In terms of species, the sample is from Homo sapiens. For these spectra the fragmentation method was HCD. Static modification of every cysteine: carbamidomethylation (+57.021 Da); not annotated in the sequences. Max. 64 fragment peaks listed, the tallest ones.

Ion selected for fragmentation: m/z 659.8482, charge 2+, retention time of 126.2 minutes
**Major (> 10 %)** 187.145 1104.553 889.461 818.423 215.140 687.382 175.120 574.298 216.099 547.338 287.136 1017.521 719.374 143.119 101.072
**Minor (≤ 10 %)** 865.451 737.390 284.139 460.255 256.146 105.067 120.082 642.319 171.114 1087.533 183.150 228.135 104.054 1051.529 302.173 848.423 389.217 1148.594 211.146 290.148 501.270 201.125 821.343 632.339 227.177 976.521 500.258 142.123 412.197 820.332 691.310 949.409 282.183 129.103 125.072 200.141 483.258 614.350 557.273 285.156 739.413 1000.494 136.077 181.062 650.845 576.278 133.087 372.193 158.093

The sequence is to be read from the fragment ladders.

In neutral form, the 2+ precursor at m/z 659.8482 has a mass of 1317.682 Da.

Start at 19.018 (water plus a proton) and follow the y series from the C-terminus:
y1 175.120: +156.102 = R
y2 290.148: +115.028 = D
y3 389.217: +99.069 = V
y4 460.255: +71.038 = A
y5 574.298: +114.043 = N
y6 687.382: +113.084 = L/I
y7 818.423: +131.041 = M
y8 889.461: +71.038 = A
y9 1017.521: +128.060 = Q
y10 1104.553: +87.032 = S
The whole peptide (MH+) lies 214.14 above the last y ion, matching a mass that would fit L/I + T

b fragments, read from the N-terminus, starting with one proton (1.007):
b2 215.140: +214.133 = a mass that would fit L/I + T
b3 302.173: +87.033 = S
b5 501.270: +199.097 = a mass that would fit A + Q

Combined: (214.133 Da)SQAMLNAVDR. These steps give only the mass of each gap. I and L are not distinguished.

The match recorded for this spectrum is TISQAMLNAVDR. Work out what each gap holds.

214.133 Da is TI, whose residues add up to 214.132.
The whole peptide comes to 1317.671 Da, against 1317.682 measured.

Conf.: very strong, 99%
Ions assigned:
imm. Q 101.072
imm. M 104.054
internal AV-CO 143.119
y1-NH3 158.093
internal AV 171.114
y1 175.120
a2 187.145
internal LN-CO 200.141
internal IS 201.125
b2 215.140
internal SQ 216.099
internal LN 228.135
internal NAV 285.156
internal SQA 287.136
y2 290.148
b3 302.173
y3-NH3 372.193
y3 389.217
y4 460.255
b5-H2O 483.258
y9-H2O++ 500.258
b5 501.270
y5-NH3 557.273
y5 574.298
parent-H2O++ 650.845
y6 687.382
y7 818.423
y8 889.461
y9-NH3 1000.494
y9 1017.521
y10-NH3 1087.533
y10 1104.553